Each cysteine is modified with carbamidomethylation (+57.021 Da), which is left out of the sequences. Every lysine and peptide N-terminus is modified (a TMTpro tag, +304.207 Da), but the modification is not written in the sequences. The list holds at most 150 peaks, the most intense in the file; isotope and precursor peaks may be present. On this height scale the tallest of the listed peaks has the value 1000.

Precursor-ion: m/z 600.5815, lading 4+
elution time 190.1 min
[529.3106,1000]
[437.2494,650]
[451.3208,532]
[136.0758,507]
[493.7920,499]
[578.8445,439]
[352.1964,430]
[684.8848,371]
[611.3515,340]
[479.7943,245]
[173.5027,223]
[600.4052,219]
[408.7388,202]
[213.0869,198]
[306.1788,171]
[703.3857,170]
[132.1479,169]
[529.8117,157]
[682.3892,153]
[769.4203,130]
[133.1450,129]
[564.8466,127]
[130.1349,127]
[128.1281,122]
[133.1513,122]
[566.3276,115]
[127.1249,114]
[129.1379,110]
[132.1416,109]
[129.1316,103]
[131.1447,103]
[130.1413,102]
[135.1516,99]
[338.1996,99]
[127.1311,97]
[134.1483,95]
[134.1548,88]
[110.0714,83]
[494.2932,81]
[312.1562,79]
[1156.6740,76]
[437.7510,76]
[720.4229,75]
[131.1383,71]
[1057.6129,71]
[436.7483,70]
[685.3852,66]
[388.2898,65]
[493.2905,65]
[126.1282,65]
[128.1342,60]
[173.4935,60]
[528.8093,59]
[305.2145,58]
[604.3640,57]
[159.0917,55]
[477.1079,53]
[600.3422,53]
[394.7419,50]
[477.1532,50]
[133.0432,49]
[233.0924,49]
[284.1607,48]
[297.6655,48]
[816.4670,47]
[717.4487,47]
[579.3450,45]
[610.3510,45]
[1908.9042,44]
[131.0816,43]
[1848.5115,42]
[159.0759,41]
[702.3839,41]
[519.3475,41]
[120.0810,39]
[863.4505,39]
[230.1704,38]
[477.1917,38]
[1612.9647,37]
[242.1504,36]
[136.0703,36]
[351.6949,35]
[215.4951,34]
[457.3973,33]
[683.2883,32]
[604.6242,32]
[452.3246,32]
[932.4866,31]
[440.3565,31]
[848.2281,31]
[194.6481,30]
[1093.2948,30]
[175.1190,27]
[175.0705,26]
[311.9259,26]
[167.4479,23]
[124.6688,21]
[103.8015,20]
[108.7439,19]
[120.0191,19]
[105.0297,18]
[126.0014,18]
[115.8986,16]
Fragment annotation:
* 451.3208 = y_1 +K
* 611.3515 = y_2 +C
* 306.1788 = y_2(2+)
* 682.3892 = y_3 +A
* 769.4203 = y_4 +S
* 932.4866 = y_5 +Y
* 566.3276 = b_3 +GFG
* 703.3857 = b_4 +H
* 352.1964 = b_4(2+)
* 816.4670 = b_5 +I
* 408.7388 = b_5(2+)
* 437.2494 = b_6(2+) +G
* 493.7920 = b_7(2+) +I
* 1057.6129 = b_8 +A
* 529.3106 = b_8(2+)
* 1156.6740 = b_9 +V
* 578.8445 = b_9(2+)
* 684.8848 = b_11(2+) +PD
* 297.6655 = y_2-NH3(2+)
* 131.0816 = int SA-CO
* 159.0759 = int SA
* 213.0869 = int PD
* 242.1504 = int GIA
* 312.1562 = int VPD
* 110.0714 = H immonium
* 120.0810 = F immonium
* 133.0432 = C(cam) immonium
* 136.0758 = Y immonium
* 305.2145 = tag ion
* 126.1282 = tag reporter
* 127.1249 = tag reporter
* 127.1311 = tag reporter
* 128.1281 = tag reporter
* 128.1342 = tag reporter
* 129.1316 = tag reporter
* 129.1379 = tag reporter
* 130.1349 = tag reporter
* 130.1413 = tag reporter
* 131.1383 = tag reporter
* 131.1447 = tag reporter
* 132.1416 = tag reporter
* 132.1479 = tag reporter
* 133.1450 = tag reporter
* 133.1513 = tag reporter
* 134.1483 = tag reporter
* 134.1548 = tag reporter
* 135.1516 = tag reporter
* 437.7510 = b_6(2+)+i
* 452.3246 = y_1+i
* 494.2932 = b_7(2+)+i
* 529.8117 = b_8(2+)+i
* 579.3450 = b_9(2+)+i
* 685.3852 = b_11(2+)+i
Best hit: GFGHIGIAVPDVYSACK 0.99
Modified residues: only the fixed ones
Monoisotopic mass: 2398.2964 Da
Cleavages seen: 13 of 16
From protein: Lactoylglutathione lyase (Glo1, Q9CPU0)
Stretches of unproven order: G1-G3, P10-D11

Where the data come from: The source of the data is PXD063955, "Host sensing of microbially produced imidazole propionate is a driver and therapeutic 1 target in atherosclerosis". Sample: Mus musculus. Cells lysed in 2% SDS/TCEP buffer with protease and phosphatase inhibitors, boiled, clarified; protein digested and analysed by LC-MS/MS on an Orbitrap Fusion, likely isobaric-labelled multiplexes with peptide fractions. Enzymatic digestion was performed using trypsin. Acquisition: HCD on Orbitrap Fusion.